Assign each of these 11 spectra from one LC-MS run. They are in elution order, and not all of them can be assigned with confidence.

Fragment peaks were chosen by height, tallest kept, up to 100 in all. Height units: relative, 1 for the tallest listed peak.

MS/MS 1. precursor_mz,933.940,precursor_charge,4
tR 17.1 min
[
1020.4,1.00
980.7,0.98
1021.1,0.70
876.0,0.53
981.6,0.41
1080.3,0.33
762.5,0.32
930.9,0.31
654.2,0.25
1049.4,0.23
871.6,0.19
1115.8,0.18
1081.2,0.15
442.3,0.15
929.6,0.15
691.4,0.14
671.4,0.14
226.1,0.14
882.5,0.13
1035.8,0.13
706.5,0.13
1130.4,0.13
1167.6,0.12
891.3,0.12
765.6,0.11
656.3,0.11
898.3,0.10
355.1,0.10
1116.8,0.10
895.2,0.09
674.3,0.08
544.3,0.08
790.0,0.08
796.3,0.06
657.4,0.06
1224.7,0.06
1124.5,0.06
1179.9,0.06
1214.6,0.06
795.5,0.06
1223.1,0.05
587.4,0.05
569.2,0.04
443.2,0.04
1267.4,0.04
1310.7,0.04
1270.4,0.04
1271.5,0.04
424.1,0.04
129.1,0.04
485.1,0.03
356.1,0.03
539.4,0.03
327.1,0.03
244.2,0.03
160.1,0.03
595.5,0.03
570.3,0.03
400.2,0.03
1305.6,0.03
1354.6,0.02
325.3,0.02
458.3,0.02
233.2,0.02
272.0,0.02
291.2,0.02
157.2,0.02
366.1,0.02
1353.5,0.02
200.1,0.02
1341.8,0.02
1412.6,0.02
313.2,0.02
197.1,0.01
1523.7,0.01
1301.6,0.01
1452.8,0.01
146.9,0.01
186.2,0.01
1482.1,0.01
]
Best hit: MTPQESPPASSSSSQAAQPVSSHVETASQGHVGSQPR selected as M+1
Estimated confidence: probable, 85%
Elemental formula: C152H243N49O59S | Calculated monoisotopic mass: 3730.7241 Da
Peak identities:
272.0  y2
400.2  y3
244.2  y4(2+)
544.3  y5
1224.7  y12
1452.8  y14
795.5  y15(2+)
882.5  y17(2+)
980.7  y19(2+)
654.2  y19(3+)
1080.3  y21(2+)
1115.8  y22(2+)
1179.9  y23(2+)
1223.1  y24(2+)
1020.4  y31(3+)
1049.4  y32(3+)
1167.6  y35(3+)
233.2  b2
458.3  b4
587.4  b5
674.3  b6
762.5  y7-18
1035.8  y20-18(2+)
569.2  b5-18
656.3  b6-18
1270.4  b13-17
929.6  p-18(4+)
657.4  b6-18 13C
1271.5  b13-17 13C

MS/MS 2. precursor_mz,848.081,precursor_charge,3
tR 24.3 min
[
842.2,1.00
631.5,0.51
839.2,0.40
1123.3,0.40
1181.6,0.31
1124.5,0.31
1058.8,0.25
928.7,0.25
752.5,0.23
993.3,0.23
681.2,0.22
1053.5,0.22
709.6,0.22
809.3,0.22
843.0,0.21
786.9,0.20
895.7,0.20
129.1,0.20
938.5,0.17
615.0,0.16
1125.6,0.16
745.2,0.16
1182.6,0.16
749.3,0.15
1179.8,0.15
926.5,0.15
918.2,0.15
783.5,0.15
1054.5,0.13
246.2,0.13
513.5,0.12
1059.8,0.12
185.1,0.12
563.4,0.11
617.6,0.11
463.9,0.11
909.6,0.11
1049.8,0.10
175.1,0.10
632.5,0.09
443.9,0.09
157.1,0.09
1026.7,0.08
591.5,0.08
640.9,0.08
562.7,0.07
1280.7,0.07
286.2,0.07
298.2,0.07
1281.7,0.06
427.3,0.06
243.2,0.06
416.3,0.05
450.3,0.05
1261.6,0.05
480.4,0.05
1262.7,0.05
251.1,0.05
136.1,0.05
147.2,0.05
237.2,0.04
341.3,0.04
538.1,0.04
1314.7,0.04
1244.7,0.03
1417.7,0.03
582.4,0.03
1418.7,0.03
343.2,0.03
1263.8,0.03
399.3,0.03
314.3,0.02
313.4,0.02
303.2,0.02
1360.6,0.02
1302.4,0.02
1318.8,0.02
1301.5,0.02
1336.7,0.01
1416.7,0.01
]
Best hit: LEVKLGQGCFGEVWMGTWNGTTK selected as M+1
Estimated confidence: outside chance, 25%
Peak identities:
147.2  y1
175.1  y3(2+)
1181.6  y10
591.5  y10(2+)
1280.7  y11
640.9  y11(2+)
243.2  b2
928.7  b9
1261.6  b12
631.5  b12(2+)
1360.6  b13
681.2  b13(2+)
839.2  b15(2+)
129.1  y1-18
909.6  b17-18(2+)
314.3  a3
842.2  p-18(3+)
1182.6  y10 13C
1262.7  b12 13C
1281.7  y11 13C

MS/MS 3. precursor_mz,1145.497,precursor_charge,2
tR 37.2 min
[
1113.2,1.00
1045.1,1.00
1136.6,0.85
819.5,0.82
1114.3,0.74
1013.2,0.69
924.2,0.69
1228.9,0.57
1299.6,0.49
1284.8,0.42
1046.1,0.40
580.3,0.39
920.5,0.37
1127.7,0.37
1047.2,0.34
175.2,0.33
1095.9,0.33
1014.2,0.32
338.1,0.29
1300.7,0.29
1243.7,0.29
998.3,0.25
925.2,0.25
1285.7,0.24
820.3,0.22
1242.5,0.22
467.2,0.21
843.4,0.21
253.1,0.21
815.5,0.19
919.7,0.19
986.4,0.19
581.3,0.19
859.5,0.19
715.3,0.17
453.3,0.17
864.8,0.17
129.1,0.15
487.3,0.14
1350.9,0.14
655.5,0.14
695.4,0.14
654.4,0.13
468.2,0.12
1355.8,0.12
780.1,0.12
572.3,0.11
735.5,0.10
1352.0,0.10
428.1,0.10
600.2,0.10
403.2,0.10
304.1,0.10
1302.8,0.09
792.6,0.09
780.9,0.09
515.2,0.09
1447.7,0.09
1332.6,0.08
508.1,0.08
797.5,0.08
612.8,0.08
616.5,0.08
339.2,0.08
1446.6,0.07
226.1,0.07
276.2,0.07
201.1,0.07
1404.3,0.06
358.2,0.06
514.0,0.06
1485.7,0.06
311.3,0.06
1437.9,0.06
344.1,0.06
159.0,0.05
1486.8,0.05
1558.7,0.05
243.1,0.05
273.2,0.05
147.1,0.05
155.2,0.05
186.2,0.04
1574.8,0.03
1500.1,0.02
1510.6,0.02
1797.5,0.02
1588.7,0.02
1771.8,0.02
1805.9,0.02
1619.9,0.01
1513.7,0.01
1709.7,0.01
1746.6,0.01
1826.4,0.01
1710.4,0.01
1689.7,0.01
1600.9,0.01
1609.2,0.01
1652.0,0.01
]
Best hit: TVHDM(+15.99)DQFGQQQYDIYER selected as M+1
Estimated confidence: secure, 99%
Elemental formula: C98H141N27O35S | Calculated monoisotopic mass: 2287.9804 Da
Peak identities:
175.2  y1
304.1  y2
467.2  y3
580.3  y4
695.4  y5
986.4  y7
1242.5  y9
1299.6  y10
1446.6  y11
1574.8  y12
1045.1  y16(2+)
201.1  b2
338.1  b3
453.3  b4
600.2  b5
715.3  b6
843.4  b7
1709.7  b14
612.8  y9-18(2+)
572.3  a5
815.5  a7
581.3  y4 13C
1300.7  y10 13C

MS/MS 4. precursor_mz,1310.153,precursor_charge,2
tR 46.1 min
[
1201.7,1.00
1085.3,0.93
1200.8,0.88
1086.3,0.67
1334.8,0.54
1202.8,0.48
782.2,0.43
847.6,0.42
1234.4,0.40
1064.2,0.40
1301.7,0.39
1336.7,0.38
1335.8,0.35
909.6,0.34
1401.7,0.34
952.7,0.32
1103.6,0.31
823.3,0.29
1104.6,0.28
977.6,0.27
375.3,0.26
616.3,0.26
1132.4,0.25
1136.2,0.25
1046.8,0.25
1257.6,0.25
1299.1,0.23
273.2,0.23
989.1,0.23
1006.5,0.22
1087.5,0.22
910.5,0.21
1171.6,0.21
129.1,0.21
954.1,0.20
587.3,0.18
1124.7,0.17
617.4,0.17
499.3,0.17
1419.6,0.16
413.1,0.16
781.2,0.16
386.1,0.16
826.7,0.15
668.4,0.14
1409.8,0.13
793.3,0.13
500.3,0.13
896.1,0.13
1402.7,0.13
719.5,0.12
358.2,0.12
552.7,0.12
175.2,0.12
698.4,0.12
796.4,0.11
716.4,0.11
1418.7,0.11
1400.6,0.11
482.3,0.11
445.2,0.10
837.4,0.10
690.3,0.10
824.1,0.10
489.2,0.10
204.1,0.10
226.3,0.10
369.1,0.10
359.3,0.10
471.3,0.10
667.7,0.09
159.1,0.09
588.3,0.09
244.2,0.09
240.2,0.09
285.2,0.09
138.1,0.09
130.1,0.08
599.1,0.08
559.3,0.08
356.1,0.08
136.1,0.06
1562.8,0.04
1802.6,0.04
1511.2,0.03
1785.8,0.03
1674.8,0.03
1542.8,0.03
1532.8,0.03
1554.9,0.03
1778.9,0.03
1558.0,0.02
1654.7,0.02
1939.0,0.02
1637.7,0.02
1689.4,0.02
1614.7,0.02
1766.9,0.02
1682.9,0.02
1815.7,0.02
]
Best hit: GSLEITESQSADAEPPPPPKPDLSR selected as M+1
Estimated confidence: uncertain, 60%
Alternatives: GSLEITESQ(+0.98)SADAEPPPPPKPDLSR - outside chance, 25%
Either deamidation, or the instrument picked a heavier isotope.
Peak identities (first sequence):
175.2  y1
375.3  y3
587.3  y5
909.6  y8
1006.5  y9
1200.8  y11
837.4  y16(2+)
500.3  b5
1103.6  b11
1418.7  b14
244.2  y2-18
358.2  y3-17
698.4  y6-17
240.2  b3-18
482.3  b5-18
1400.6  b14-18
1401.7  b14-17
1778.9  a18
588.3  y5 13C
910.5  y8 13C
1402.7  b14-17 13C

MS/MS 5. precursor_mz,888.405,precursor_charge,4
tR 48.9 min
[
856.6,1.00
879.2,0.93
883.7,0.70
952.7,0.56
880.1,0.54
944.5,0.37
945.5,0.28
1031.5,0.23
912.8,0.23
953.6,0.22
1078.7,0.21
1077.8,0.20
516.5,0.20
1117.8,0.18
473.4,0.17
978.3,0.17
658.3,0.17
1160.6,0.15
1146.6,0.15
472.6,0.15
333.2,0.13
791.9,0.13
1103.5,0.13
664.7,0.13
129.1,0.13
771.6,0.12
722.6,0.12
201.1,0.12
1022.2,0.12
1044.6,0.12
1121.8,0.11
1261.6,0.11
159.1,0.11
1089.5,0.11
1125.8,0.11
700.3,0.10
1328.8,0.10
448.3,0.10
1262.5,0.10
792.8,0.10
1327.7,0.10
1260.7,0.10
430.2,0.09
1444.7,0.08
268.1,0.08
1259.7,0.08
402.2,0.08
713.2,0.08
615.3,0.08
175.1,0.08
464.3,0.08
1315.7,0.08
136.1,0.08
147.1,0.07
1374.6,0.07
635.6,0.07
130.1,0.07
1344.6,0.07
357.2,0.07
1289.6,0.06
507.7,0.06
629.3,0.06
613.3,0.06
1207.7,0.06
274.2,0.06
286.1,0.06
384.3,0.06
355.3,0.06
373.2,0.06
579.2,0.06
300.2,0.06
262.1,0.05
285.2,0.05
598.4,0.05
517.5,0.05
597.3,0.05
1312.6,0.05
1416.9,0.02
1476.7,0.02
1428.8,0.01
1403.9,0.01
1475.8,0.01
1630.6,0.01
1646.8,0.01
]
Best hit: TPSSHSTDTRDEEVDVFPSTAEESPFSHTLSR selected as M+2
Estimated confidence: secure, 99%
Elemental formula: C149H226N42O59 | Calculated monoisotopic mass: 3547.5975 Da
Peak identities:
175.1  y1
262.1  y2
613.3  y5
700.3  y6
944.5  y8
1031.5  y9
516.5  y9(2+)
1160.6  y10
1289.6  y11
598.4  y16(3+)
912.8  y24(3+)
286.1  b3
373.2  b4
597.3  b6
722.6  b13(2+)
879.2  b16(2+)
952.7  b17(2+)
635.6  b17(3+)
1259.7  b23(2+)
1125.8  b31(3+)
357.2  y3-18
1444.7  y13-17
268.1  b3-18
355.3  b4-18
579.2  b6-18
1121.8  b21-18(2+)
1044.6  b19(2+) or y19-18(2+)
1117.8  y30(3+) or y20(2+)
883.7  p-18(4+)
945.5  y8 13C

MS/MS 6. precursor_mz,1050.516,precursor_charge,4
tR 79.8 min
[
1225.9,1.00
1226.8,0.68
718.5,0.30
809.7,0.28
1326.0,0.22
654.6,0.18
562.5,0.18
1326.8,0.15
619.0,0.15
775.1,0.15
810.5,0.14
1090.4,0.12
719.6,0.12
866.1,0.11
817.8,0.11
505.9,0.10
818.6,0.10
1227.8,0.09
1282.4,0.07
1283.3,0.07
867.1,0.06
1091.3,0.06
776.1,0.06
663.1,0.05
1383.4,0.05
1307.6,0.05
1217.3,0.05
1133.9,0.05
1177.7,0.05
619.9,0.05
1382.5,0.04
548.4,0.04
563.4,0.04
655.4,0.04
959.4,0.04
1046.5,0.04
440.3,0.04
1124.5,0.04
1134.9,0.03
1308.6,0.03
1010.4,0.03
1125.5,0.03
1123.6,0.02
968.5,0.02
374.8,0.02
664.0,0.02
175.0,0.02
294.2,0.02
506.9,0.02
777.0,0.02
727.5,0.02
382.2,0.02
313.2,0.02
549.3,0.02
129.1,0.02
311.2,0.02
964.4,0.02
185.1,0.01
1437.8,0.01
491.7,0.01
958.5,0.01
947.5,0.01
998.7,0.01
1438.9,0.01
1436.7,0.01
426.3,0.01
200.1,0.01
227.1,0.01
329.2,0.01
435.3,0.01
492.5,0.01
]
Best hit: RHSHDDMMLLAQLSLPSSPSSLN(+0.98)EDSLSTTSELLSSRR
Estimated confidence: uncertain, 40%
Peak identities:
175.0  y1
1090.4  y20(2+)
1133.9  y21(2+)
1177.7  y22(2+)
1225.9  y23(2+)
817.8  y23(3+)
1326.0  y25(2+)
294.2  b2
374.8  b6(2+)
440.3  b7(2+)
1010.4  b8
505.9  b8(2+)
1123.6  b9
562.5  b9(2+)
1307.6  b11
654.6  b11(2+)
718.5  b12(2+)
775.1  b13(2+)
1217.3  y23-18(2+)
809.7  b14-18(2+)
866.1  b15-18(2+)
619.0  b10(2+) or y11(2+)
1308.6  b11 13C

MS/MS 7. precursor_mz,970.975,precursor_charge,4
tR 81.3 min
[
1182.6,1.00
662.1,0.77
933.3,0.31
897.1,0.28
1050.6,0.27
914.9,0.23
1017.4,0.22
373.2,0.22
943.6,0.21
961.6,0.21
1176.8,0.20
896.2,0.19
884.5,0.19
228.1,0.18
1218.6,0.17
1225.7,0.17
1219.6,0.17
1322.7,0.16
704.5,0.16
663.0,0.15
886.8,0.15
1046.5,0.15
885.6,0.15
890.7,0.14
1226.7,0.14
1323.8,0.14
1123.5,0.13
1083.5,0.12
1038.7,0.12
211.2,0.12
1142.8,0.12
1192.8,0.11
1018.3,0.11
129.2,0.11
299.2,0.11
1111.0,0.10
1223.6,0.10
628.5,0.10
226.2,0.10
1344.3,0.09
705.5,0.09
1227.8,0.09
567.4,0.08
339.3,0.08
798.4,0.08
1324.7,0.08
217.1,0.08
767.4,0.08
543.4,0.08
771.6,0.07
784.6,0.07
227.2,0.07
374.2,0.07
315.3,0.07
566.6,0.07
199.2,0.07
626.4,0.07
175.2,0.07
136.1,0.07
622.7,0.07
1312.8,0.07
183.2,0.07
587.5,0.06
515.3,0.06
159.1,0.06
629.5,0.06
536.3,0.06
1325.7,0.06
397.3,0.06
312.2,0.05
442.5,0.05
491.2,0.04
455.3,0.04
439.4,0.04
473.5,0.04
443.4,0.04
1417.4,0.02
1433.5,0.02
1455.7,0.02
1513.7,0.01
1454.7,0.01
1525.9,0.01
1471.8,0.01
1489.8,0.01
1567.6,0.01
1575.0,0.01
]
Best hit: VQSQESEATSWLSKEEPVPNSPFPPLMPLSHDTSK selected as M+1
Estimated confidence: favoured, 80%
Alternatives: VQSQESEATSWLSKEEPVPN(+0.98)SPFPPLMPLSHDTSK - outside chance, 5%
Either deamidation, or the instrument picked a heavier isotope.
Peak identities (first sequence):
587.5  y5
884.5  y8
1225.7  y11
1322.7  y12
662.1  y12(2+)
933.3  y17(2+)
622.7  y17(3+)
1218.6  y33(3+)
228.1  b2
315.3  b3
1182.6  b32(3+)
129.2  y1-18
217.1  y2-17
211.2  b2-17
159.1  Imm-W
1226.7  y11 13C
1323.8  y12 13C

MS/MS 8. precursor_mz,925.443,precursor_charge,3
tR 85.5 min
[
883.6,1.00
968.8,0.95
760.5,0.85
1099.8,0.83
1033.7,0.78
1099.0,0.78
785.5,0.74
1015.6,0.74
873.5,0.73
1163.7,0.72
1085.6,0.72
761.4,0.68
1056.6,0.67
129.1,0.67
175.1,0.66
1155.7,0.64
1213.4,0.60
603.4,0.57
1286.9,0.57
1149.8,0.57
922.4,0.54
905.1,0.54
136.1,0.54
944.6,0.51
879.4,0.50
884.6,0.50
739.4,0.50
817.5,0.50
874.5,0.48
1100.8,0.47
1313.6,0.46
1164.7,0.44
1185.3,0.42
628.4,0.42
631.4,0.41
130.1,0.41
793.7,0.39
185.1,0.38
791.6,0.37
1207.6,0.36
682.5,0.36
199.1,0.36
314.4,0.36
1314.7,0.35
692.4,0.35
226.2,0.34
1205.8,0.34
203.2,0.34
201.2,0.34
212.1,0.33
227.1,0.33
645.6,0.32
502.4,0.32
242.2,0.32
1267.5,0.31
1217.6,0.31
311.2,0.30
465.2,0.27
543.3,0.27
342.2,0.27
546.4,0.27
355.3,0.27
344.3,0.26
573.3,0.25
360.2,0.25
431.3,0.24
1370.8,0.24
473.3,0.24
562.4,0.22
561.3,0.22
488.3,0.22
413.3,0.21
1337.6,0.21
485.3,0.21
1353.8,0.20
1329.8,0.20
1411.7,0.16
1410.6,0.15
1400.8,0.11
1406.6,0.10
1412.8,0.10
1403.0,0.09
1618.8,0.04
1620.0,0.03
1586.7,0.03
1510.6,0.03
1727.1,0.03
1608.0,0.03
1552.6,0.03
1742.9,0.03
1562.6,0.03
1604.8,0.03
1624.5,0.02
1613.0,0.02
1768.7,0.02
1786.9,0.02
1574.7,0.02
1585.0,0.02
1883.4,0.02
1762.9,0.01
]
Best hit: TTM(+15.99)DLMEGIFPKDEYLLEEAQQR selected as M+1
Estimated confidence: favoured, 70%
Alternatives: TTMDLM(+15.99)EGIFPKDEYLLEEAQQR selected as M+1 - outside chance, 25%
These differ only in where the modification sits.
Peak identities (first sequence):
175.1  y1
431.3  y3
502.4  y4
631.4  y5
760.5  y6
873.5  y7
1149.8  y9
1618.8  y13
883.6  y14(2+)
968.8  y16(2+)
203.2  b2
465.2  b4
355.3  b6(2+)
413.3  y3-18
485.3  y4-17
561.3  b5-17
136.1  Imm-Y
874.5  y7 13C
1620.0  y13 13C

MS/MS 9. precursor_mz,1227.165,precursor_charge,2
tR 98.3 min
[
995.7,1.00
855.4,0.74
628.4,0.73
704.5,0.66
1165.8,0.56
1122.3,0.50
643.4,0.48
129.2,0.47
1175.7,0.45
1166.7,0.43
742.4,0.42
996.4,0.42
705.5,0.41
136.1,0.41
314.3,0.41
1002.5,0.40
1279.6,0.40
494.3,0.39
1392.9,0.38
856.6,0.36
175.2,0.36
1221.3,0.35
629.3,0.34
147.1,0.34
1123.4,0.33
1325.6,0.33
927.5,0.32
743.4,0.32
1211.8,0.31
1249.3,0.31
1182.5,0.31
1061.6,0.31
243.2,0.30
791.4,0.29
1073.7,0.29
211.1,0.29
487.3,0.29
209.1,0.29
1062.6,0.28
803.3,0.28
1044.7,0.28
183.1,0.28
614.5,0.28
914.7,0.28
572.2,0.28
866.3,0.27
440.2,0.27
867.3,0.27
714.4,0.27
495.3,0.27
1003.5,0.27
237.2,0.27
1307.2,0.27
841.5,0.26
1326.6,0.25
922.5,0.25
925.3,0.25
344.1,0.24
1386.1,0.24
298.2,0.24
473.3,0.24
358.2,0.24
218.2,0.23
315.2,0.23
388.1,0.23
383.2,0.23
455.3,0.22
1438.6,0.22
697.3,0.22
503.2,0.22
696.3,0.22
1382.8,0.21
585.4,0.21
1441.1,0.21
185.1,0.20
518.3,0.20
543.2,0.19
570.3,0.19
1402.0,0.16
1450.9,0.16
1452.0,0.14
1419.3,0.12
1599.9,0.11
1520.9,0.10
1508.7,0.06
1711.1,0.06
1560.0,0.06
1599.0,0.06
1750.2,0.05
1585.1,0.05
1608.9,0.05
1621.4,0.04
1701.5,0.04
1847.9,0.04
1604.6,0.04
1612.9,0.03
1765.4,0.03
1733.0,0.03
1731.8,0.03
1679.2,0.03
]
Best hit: LEAYQHLFYLLQ(+0.98)TQPIYLAK
Estimated confidence: favoured, 70%
Alternatives: LEAYQ(+0.98)HLFYLLQTQPIYLAK - outside chance, 15%; LEAYQHLFYLLQTQ(+0.98)PIYLAK - outside chance, 5%
These differ only in where the modification sits.
Peak identities (first sequence):
147.1  y1
218.2  y2
494.3  y4
704.5  y6
1062.6  y9
1175.7  y10
1599.0  y13
925.3  y15(2+)
243.2  b2
314.3  b3
742.4  b6
855.4  b7
1002.5  b8
1165.8  b9
696.3  b11(2+)
1520.9  b12
129.2  y1-18
1731.8  b14-18
714.4  a6
136.1  Imm-Y
856.6  b7 13C
1003.5  b8 13C
1166.7  b9 13C

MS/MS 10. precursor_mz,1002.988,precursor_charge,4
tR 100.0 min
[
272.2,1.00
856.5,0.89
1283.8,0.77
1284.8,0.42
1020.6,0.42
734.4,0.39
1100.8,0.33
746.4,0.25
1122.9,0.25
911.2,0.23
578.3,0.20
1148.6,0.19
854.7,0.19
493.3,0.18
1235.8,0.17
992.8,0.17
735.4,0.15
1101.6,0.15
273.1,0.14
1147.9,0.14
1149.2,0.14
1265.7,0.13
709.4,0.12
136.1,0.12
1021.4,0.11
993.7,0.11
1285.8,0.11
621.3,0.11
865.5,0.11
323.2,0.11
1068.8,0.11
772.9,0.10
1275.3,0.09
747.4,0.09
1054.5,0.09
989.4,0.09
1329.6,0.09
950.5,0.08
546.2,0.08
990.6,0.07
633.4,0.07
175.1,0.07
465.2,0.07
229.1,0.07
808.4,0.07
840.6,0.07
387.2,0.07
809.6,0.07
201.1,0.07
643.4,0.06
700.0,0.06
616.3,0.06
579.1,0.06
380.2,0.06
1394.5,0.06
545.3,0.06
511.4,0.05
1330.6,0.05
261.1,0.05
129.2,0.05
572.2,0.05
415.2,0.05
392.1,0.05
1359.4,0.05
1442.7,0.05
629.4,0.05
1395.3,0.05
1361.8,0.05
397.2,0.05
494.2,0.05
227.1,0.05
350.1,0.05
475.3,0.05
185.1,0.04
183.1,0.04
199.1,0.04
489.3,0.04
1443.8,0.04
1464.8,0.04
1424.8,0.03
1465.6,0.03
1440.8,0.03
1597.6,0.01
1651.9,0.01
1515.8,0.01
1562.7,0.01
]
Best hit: DLYDAMPGSPPQGLPPQPYPIATHGGSIQYIPFDDPR selected as M+1
Estimated confidence: favoured, 75%
Alternatives: DLYDAMPGSPPQGLPPQPYPIATHGGSIQ(+0.98)YIPFDDPR - outside chance, 5%
Either deamidation, or the instrument picked a heavier isotope.
Peak identities (first sequence):
175.1  y1
272.2  y2
387.2  y3
746.4  y6
1464.8  y13
992.8  y18(2+)
1122.9  y20(2+)
1283.8  y23(2+)
856.5  y23(3+)
1020.6  y28(3+)
1100.8  y31(3+)
229.1  b2
392.1  b3
578.3  b5
709.4  b6
950.5  b9
1442.7  b14
489.3  b4-18
1424.8  b14-18
201.1  a2
1329.6  b13 or b26(2+)
136.1  Imm-Y
579.1  b5 13C
747.4  y6 13C
1443.8  b14 13C
1465.6  y13 13C

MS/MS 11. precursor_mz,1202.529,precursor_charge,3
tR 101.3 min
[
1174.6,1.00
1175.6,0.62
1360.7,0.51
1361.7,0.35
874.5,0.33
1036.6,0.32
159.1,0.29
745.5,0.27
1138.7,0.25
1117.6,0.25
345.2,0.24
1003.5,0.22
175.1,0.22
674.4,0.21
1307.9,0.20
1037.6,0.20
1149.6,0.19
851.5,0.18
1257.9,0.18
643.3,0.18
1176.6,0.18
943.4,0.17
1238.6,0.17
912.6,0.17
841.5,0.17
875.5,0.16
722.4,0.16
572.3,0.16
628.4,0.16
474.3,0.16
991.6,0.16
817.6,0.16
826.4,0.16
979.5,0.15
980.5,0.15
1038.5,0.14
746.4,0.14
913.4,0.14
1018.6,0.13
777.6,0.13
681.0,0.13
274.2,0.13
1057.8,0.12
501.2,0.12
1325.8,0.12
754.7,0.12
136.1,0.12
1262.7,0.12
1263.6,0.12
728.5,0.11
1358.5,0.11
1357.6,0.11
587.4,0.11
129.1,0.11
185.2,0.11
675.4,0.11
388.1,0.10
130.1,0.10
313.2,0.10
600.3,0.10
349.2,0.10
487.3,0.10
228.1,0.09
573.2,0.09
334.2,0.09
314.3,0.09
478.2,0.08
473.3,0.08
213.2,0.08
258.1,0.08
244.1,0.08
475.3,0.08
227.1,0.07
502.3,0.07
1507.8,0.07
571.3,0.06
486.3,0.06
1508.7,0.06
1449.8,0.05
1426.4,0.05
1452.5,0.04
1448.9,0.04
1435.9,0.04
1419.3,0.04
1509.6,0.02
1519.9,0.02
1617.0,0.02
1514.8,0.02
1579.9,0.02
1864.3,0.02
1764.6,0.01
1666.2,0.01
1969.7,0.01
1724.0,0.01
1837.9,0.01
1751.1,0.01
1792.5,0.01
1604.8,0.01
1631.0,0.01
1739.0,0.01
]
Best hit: AADSTSQSGKASSSDSSGVIDLTMDDEESGTTQDPK selected as M+1
Estimated confidence: favoured, 75%
Peak identities:
487.3  y4
1452.5  y13
258.1  b3
345.2  b4
912.6  b20(2+)
129.1  y1-18
227.1  y2-17
571.3  y5-17
643.3  b7-18
1257.9  y24(2+) or b26(2+)

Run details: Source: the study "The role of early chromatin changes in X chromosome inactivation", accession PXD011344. Origin (species): Mus musculus. Recorded for this sample: strain: TX1072 female embryonic stem cell line or derived clone; material: embryonic stem cell nuclear extract; extract: anti-FLAG immunoprecipitation, on-bead digest. The proteins had been digested by trypsin. Spectra were recorded on Orbitrap Fusion using HCD fragmentation. MS2 resolution: low (0.5 m/z tolerance).